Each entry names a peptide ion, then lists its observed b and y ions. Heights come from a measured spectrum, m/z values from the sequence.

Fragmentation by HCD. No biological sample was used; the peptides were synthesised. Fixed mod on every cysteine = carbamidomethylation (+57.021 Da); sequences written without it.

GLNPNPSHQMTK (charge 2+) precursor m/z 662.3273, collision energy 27
1. (520.253, 100) y9²⁺
2. (1039.499, 68) y9
3. (828.403, 52) y7
4. (577.275, 47) y10²⁺
5. (285.156, 18) b3
6. (171.113, 14) b2
7. (471.727, 7) y8²⁺
8. (414.705, 6) y7²⁺
9. (942.446, 6) y8
10. (507.260, 5) y4
11. (248.160, 5) y2
12. (1153.542, 5) y10
13. (147.113, 5) y1
14. (644.318, 5) y5
15. (1076.494, 5) b10
16. (379.201, 3) y3
17. (1177.542, 3) b11
18. (731.350, 3) y6
19. (496.251, 3) b5
20. (382.208, 2) b4
21. (945.454, 2) b9

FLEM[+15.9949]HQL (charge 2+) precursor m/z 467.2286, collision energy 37
1. (397.219, 100) y3
2. (544.255, 39) y4
3. (673.297, 30) y5
4. (261.160, 29) b2
5. (260.160, 26) y2
6. (786.381, 16) y6
7. (674.297, 10) b5
8. (132.102, 7) y1
9. (537.238, 1) b4
10. (337.152, 1) y5²⁺

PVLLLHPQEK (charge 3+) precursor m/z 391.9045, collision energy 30
1. (501.267, 100) y4
2. (197.128, 30) b2
3. (310.213, 28) b3
4. (147.113, 27) y1
5. (423.297, 26) b4
6. (751.410, 24) y6
7. (638.326, 23) y5
8. (489.293, 20) y8²⁺
9. (864.494, 17) y7
10. (319.666, 15) y5²⁺
11. (432.751, 14) y7²⁺
12. (251.137, 10) y4²⁺
13. (276.155, 9) y2
14. (404.214, 7) y3
15. (538.827, 7) y9²⁺
16. (376.208, 7) y6²⁺
17. (536.381, 6) b5
18. (977.578, 6) y8

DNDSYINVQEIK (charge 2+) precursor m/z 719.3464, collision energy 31
1. (730.409, 100) y6
2. (230.077, 60) b2
3. (1006.557, 57) y8
4. (1093.589, 41) y9
5. (345.104, 40) b3
6. (517.298, 38) y4
7. (147.113, 35) y1
8. (616.366, 27) y5
9. (432.136, 26) b4
10. (1208.616, 25) y10
11. (260.197, 20) y2
12. (389.239, 20) y3
13. (595.199, 8) b5
14. (921.395, 4) b8

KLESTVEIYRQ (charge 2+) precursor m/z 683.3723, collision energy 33
1. (1124.558, 100) y9
2. (995.516, 66) y8
3. (708.367, 47) y5
4. (1237.642, 39) y10
5. (242.186, 34) b2
6. (807.436, 34) y6
7. (579.325, 30) y4
8. (371.229, 29) b3
9. (908.484, 28) y7
10. (466.241, 23) y3
11. (610.338, 16) b10²⁺
12. (147.076, 15) y1
13. (303.178, 12) y2
14. (458.261, 7) b4
15. (658.377, 7) b6
16. (559.309, 6) b5
17. (787.420, 5) b7
18. (900.504, 4) b8
19. (1219.668, 2) b10
20. (1063.567, 1) b9

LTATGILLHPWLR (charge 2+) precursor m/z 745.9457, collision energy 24
1. (571.335, 100) y4
2. (708.394, 90) y5
3. (934.562, 86) y7
4. (821.478, 57) y6
5. (920.556, 56) b9
6. (638.880, 53) y11²⁺
7. (603.361, 37) y10²⁺
8. (689.404, 35) y12²⁺
9. (1104.668, 33) y9
10. (557.329, 26) b6
11. (670.413, 24) b7
12. (444.245, 23) b5
13. (783.497, 18) b8
14. (1276.752, 17) y11
15. (1205.715, 17) y10
16. (175.119, 15) y1
17. (552.837, 15) y9²⁺
18. (215.139, 13) b2
19. (1316.772, 10) b12
20. (288.203, 8) y2

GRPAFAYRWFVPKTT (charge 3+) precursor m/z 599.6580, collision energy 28
1. (676.357, 100) b11²⁺
2. (788.930, 86) b13²⁺
3. (600.325, 83) b6
4. (221.113, 30) y2
5. (626.822, 17) b10²⁺
6. (446.261, 14) y4
7. (214.130, 8) b2
8. (120.066, 8) y1
9. (460.248, 5) b8²⁺
10. (792.422, 3) y13²⁺
11. (724.883, 2) b12²⁺
12. (349.208, 2) y3
13. (553.288, 2) b9²⁺
14. (839.454, 1) b14²⁺
15. (529.288, 1) b5
16. (300.666, 1) b6²⁺
17. (763.389, 1) b7
18. (175.108, 1) y3²⁺
19. (708.377, 1) y11²⁺
20. (1252.637, 1) b10

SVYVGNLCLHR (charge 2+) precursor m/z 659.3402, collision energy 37
1. (869.441, 100) y7
2. (968.509, 40) y8
3. (187.108, 29) b2
4. (1131.573, 26) y9
5. (175.119, 24) y1
6. (350.171, 20) b3
7. (585.293, 18) y4
8. (812.420, 13) y6
9. (698.377, 12) y5
10. (312.178, 12) y2
11. (425.262, 10) y3
12. (435.224, 5) y7²⁺
13. (484.758, 4) y8²⁺
14. (349.692, 2) y5²⁺
15. (566.290, 1) y9²⁺
16. (406.713, 1) y6²⁺
17. (449.239, 1) b4

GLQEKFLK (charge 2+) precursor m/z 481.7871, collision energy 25
1. (792.461, 100) y6
2. (664.403, 64) y5
3. (396.734, 62) y6²⁺
4. (147.113, 53) y1
5. (171.113, 51) b2
6. (816.461, 45) b7
7. (453.276, 24) y7²⁺
8. (703.377, 24) b6
9. (535.360, 24) y4
10. (407.265, 19) y3
11. (299.171, 16) b3
12. (260.197, 13) y2
13. (428.214, 11) b4
14. (556.309, 7) b5
15. (408.734, 1) b7²⁺

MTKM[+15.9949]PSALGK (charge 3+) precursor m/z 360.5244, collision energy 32
1. (204.134, 100) y2
2. (572.340, 100) y6
3. (317.218, 45) y3
4. (147.113, 43) y1
5. (388.255, 35) y4
6. (719.376, 30) y7
7. (475.287, 26) y5
8. (360.191, 17) y7²⁺
9. (424.239, 16) y8²⁺
10. (361.190, 8) b3
11. (286.674, 7) y6²⁺
12. (474.763, 6) y9²⁺
13. (181.099, 6) b3²⁺
14. (233.095, 5) b2
15. (508.226, 4) b4

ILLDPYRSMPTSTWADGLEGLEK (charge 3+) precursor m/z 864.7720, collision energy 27
1. (931.473, 100) y9
2. (227.175, 99) b2
3. (1069.515, 84) y19²⁺
4. (860.436, 66) y8
5. (1183.570, 65) y21²⁺
6. (1117.552, 41) y10
7. (745.409, 40) y7
8. (1089.576, 39) b9
9. (1127.028, 37) y20²⁺
10. (455.286, 26) b4
11. (752.370, 21) y14²⁺
12. (446.261, 21) y4
13. (575.304, 15) y5
14. (1475.756, 14) b13
15. (1218.600, 13) y11
16. (1305.632, 11) y12
17. (340.259, 11) b3
18. (1240.112, 11) y22²⁺
19. (559.280, 10) y10²⁺
20. (1287.677, 9) b11
21. (1503.733, 7) y14
22. (1374.709, 7) b12
23. (276.155, 7) y2
24. (688.388, 7) y6
25. (545.292, 7) b9²⁺
26. (147.113, 6) y1
27. (958.536, 5) b8
28. (644.342, 4) b11²⁺
29. (1406.680, 4) y13
30. (609.804, 4) y11²⁺
31. (817.890, 3) y15²⁺

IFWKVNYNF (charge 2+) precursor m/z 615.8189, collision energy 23
1. (970.478, 100) y7
2. (261.160, 48) b2
3. (166.086, 35) y1
4. (951.509, 26) b7
5. (1065.552, 19) b8
6. (533.279, 18) b8²⁺
7. (784.399, 15) y6
8. (1117.547, 14) y8
9. (280.129, 13) y2
10. (674.402, 10) b5
11. (788.445, 9) b6
12. (485.743, 5) y7²⁺
13. (575.334, 5) b4

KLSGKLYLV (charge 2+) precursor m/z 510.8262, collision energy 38
1. (386.240, 100) b4
2. (231.170, 46) y2
3. (514.335, 27) b5
4. (242.186, 24) b2
5. (627.419, 24) b6
6. (790.482, 23) b7
7. (779.466, 17) y7
8. (118.086, 16) y1
9. (390.237, 13) y7²⁺
10. (903.566, 6) b8
11. (329.218, 6) b3
12. (892.550, 5) y8
13. (692.434, 5) y6
14. (394.234, 4) y3
15. (395.745, 3) b7²⁺